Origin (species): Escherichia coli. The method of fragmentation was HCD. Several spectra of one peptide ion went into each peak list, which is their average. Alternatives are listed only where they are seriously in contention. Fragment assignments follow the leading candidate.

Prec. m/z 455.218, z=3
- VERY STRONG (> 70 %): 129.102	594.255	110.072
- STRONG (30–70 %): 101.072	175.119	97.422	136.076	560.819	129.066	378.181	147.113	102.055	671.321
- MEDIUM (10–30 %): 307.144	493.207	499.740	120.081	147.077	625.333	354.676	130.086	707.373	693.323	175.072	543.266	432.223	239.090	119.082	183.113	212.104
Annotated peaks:
ion	m/z
imm Q	101.072
y1-H2O	129.102
y1-NH3	130.086
y1	147.113
y2	307.144
y3	378.181
y4	493.207
b5	543.266
y5	594.255
b6	671.321
y6	693.323
ID: GNRSQQVTDAC[+57.0215]K
P(correct): 99%
Modifications: carbamidomethylation on C11 | Chemical formula: C52H90N20O21S | Explained intensity: 46% | Order not shown by the fragments: G1-Q5